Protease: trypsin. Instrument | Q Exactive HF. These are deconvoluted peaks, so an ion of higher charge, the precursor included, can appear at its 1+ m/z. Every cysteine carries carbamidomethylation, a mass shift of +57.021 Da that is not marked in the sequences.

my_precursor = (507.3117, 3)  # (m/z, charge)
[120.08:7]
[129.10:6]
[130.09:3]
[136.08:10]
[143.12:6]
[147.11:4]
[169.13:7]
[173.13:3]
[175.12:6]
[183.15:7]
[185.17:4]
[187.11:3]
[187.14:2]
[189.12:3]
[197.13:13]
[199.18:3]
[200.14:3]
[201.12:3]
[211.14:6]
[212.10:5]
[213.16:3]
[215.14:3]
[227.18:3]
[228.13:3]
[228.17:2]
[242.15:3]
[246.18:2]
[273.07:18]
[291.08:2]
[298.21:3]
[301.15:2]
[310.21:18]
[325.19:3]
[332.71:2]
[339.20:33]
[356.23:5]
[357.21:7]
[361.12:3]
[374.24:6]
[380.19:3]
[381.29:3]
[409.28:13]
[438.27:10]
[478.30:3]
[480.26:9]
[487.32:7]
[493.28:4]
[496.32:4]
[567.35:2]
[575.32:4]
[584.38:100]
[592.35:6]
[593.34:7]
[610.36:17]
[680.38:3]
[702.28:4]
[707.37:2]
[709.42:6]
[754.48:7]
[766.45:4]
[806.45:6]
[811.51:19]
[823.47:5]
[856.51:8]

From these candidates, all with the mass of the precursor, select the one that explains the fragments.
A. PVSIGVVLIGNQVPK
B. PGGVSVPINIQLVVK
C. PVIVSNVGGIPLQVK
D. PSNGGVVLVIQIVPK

Best fit: C

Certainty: 99%
Fragment assignments: 129.10 y1-18, 130.09 y1-17, 147.11 y1, 169.13 a2, 183.15 internal IP-28, 185.17 internal VI-28, 187.11 internal VS, 197.13 b2, 200.14 internal QV-28, 211.14 internal IP, 213.16 internal VI, 228.13 internal QV, 228.17 y2-18, 242.15 internal LQ, 246.18 y2, 301.15 internal VSN, 310.21 b3, 325.19 internal GGIP, 339.20 internal PLQ, 356.23 y3-18, 357.21 y3-17, 374.24 y3, 381.29 a4, 409.28 b4, 438.27 internal PLQV, 478.30 b5-18, 487.32 y4, 496.32 b5, 567.35 y5-17, 584.38 y5, 592.35 b6-18, 610.36 b6, 709.42 b7, 754.48 y7, 766.45 b8, 806.45 b9-17, 811.51 y8, 823.47 b9